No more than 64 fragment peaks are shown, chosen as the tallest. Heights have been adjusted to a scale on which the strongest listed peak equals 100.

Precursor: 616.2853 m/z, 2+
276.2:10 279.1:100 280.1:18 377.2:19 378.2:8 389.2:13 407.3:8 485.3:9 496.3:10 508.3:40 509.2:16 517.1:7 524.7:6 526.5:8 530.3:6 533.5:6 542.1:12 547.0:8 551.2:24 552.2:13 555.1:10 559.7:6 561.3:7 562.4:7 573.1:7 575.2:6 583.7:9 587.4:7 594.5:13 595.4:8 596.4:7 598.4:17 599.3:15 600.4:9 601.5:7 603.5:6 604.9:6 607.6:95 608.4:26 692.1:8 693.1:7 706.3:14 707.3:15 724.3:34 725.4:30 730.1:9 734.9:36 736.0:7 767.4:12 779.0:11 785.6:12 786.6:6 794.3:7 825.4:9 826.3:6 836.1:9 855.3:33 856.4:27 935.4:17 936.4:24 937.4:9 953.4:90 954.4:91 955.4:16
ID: FQTPSYTQPY [99%]
Mods: none
Theoretical neutral mass: 1230.5557 Da
Matched intensity: 48%
Bond coverage: 6 of 9
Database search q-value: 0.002
Protein match: Uromodulin (UMOD, P07911)
Protein positions: 463-472
Order taken from the database: F1-Q2, P4-S5, P9-Y10
Annotated peaks: 279.1: y2, 407.3: y3, 508.3: y4, 855.3: y7, 276.2: b2, 377.2: b3, 561.3: b5, 724.3: b6, 825.4: b7, 953.4: b8, 389.2: y3-H2O, 706.3: b6-H2O, 707.3: b6-NH3, 935.4: b8-H2O, 936.4: b8-NH3, 607.6: prec-H2O++, 509.2: y4 isotope, 937.4: b8-NH3 isotope

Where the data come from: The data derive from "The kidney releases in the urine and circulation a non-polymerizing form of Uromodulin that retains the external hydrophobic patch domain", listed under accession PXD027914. Organism: Homo sapiens. Conditions of this sample: method: Orbitrap Fusion Lumos, chymotrypsin digest, CID. The digest was prepared with chymotrypsin. Fragmentation type: CID. Fragment masses are of low resolution, good to about 0.5 m/z.